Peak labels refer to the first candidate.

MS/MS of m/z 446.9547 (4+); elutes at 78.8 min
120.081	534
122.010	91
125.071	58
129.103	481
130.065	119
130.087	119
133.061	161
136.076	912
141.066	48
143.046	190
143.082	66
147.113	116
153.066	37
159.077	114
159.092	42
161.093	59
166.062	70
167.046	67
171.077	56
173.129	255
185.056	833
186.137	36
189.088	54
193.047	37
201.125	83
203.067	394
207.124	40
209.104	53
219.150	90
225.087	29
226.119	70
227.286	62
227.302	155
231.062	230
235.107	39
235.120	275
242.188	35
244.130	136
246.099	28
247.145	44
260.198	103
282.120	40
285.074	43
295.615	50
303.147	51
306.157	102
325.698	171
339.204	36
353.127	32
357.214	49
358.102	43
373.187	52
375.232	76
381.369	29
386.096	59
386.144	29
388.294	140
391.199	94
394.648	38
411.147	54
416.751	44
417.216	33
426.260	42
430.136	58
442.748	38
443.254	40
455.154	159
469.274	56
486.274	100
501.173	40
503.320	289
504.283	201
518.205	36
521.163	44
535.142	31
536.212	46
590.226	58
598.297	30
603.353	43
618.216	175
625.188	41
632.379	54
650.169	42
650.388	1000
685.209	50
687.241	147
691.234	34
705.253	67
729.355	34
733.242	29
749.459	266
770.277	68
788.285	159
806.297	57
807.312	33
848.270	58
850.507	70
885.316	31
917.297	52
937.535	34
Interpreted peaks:
* 120.081 = immonium F
* 129.103 = y1-H2O
* 130.087 = y1-NH3
* 136.076 = immonium Y
* 147.113 = y1
* 161.093 = int. ST-CO
* 171.077 = int. ST-H2O
* 173.129 = int. TV-CO
* 186.137 = y3-NH3++
* 189.088 = int. ST
* 201.125 = int. TV
* 203.067 = a2
* 207.124 = int. PH-CO
* 209.104 = int. HA
* 219.150 = int. VF-CO
* 231.062 = b2
* 235.120 = int. PH
* 242.188 = y2-H2O
* 244.130 = int. DK
* 247.145 = int. VF
* 260.198 = y2
* 306.157 = int. PHA
* 325.698 = y5++
* 357.214 = int. DKL
* 358.102 = int. HAC[Methylthio]
* 375.232 = y6++
* 388.294 = y3
* 391.199 = int. FDK
* 416.751 = y7-H2O++
* 455.154 = int. PHAC[Methylthio]
* 469.274 = y8++
* 503.320 = y4
* 504.283 = int. FDKL
* 518.205 = b5-H2O
* 521.163 = int. HAC[Methylthio]Y
* 536.212 = b5
* 618.216 = int. PHAC[Methylthio]Y
* 632.379 = y5-H2O
* 650.388 = y5
* 685.209 = b6
* 705.253 = int. PHAC[Methylthio]YS
* 729.355 = y12++
* 749.459 = y6
* 848.270 = b7
* 850.507 = y7
* 917.297 = b8-H2O
* 937.535 = y8
Rank 1: DDPHAC[Methylthio]YSTVFDKLK
Match probability: 0.99
Other candidates: nothing close
Modifications: methylthio (MMTS) blocking on C6 | Formula: C78H117N19O25S2 | Theoretical neutral mass: 1783.7909 Da | Precursor mass error: -0.7 ppm | Matched intensity: 65% | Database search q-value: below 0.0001 | Species: Bos taurus | Observed mass: 1783.790 Da | Residues whose order the peaks leave open: H4-A5

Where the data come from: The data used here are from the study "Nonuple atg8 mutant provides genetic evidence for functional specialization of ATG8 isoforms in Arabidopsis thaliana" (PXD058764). Sample species: Arabidopsis thaliana. Conditions of this sample: strain: Col-0; material: seedlings, 7-day-old; extract: streptavidin pull-down of biotinylated proteins, on-bead trypsin digest. The proteins had been digested by trypsin. Spectra from Orbitrap Exploris 480, fragmentation method HCD.